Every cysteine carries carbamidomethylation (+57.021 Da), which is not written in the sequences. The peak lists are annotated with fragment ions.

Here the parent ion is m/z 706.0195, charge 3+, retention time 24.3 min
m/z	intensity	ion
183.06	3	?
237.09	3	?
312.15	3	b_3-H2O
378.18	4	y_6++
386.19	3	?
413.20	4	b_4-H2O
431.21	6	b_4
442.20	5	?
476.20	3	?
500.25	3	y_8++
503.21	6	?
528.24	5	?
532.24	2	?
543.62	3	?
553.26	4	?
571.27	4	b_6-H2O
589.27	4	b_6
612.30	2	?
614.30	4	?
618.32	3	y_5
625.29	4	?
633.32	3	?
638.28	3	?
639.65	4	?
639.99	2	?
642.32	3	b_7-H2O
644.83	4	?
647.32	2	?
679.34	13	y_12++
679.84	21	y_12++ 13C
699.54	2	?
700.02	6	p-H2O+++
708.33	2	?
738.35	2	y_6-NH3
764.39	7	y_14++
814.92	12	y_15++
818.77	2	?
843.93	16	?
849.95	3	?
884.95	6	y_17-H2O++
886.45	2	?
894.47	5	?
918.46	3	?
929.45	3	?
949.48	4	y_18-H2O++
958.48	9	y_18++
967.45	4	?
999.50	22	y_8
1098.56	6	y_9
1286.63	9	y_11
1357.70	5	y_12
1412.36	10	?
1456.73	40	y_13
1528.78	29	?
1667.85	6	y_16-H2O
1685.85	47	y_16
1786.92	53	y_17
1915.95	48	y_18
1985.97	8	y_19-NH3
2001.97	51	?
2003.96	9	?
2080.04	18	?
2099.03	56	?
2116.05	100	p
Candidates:
#1 LSETGTAVATSVPFHETNVR, probability 0.99
Modified residues: none | Formula: C91H146N26O32 | Bonds covered: 12 of 19 | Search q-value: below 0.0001 | Organism: Periconia digitata | Neutral mass: 2115.037 Da | Order not fixed by the main ion series: L1-S2, T10-S11, P13-F14, E16-R20

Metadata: The sample under study is from Periconia digitata. Peptides were generated by digestion with trypsin. Source instrument: timsTOF Pro.